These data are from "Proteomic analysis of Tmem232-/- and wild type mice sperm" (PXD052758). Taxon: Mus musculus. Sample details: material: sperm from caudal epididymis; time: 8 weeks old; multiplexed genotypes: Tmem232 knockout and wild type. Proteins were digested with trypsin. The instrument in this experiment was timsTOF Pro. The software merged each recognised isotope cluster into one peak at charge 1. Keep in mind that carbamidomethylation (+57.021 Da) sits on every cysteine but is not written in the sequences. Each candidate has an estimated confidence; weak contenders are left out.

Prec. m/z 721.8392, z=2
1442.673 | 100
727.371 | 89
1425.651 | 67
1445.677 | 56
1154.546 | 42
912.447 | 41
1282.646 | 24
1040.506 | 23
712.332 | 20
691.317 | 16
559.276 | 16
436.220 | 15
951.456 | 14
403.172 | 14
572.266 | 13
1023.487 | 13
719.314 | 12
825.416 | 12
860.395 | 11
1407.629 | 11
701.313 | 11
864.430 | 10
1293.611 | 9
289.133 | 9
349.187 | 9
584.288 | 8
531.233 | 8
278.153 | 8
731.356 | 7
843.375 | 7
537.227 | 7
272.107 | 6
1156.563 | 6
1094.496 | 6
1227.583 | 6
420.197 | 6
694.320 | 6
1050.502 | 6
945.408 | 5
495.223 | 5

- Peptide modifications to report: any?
  No reportable modification.

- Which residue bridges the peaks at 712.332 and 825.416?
  Observed 113.084, residue mass 113.084, matched to leucine or isoleucine (L/I).

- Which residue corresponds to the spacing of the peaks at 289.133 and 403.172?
  The gap is 114.039, which matches asparagine (N), residue mass 114.043.

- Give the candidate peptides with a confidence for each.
  1. CKNQSLEFSAMK (0.99)

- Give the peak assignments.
  p	1442.673
y10	1154.546
y8	912.447
y11	1282.646
y9	1040.506
y6	712.332
y4	436.220
b3	403.172
y9-NH3	1023.487
y7	825.416
b7	860.395
b2	289.133
y3	349.187
b4	531.233
y2	278.153
b6	731.356
b7-NH3	843.375
b2-NH3	272.107
b9	1094.496
y6-H2O	694.320
b8-H2O++	495.223

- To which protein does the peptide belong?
  A-kinase anchor protein 4 (Akap4, Q60662), residues 459 to 470; number of other genes with the same peptide: 1.